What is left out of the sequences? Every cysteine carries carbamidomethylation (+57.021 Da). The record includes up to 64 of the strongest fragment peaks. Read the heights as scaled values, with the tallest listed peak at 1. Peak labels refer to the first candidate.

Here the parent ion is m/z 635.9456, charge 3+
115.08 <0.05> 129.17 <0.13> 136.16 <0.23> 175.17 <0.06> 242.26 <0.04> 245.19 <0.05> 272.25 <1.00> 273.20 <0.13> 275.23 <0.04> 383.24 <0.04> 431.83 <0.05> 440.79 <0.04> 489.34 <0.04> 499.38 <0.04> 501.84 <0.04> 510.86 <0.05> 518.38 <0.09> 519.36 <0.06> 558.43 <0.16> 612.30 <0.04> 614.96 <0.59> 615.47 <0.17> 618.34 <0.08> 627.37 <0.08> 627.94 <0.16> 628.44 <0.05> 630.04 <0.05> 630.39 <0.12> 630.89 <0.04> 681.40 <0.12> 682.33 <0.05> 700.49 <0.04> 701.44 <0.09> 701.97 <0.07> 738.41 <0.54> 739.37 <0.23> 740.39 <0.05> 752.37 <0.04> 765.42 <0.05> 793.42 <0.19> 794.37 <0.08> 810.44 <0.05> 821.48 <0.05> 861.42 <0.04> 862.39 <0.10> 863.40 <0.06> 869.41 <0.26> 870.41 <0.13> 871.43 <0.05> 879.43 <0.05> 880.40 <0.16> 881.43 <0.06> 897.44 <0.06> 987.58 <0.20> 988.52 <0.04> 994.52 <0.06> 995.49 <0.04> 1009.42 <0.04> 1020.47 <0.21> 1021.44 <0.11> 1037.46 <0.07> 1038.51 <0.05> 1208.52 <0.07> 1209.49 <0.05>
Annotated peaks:
mz,ion
136.16,immonium Y
175.17,y1
272.25,y2
440.79,b7++
518.38,y4
612.30,b5-H2O
630.39,b5
681.40,y5
738.41,y6
739.37,y6 iso1
765.42,a6
793.42,b6
794.37,b6 iso1
862.39,b7-H2O
869.41,y7
870.41,y7 iso1
880.40,b7
881.43,b7 iso1
1020.47,b8-NH3
1021.44,b8-NH3 iso1
1037.46,b8
1038.51,b8 iso1
Possible sequences:
* QREESYSR[Deamidated]MGYMDPR	very strong, 99%
Formula: C78H120N24O28S2; Calculated mass: 1904.8145 Da; Matched intensity: 54%; Bonds covered: 9 of 14; Observed mass: 1904.815 Da; Order not fixed by the main ion series: Q1-S5, M12-D13

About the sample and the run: The sample is from Homo sapiens. Proteins were cut into peptides with trypsin. Instrument and fragmentation method: Orbitrap Fusion Lumos, HCD. The fragment scans are low resolution (about ±0.5 m/z).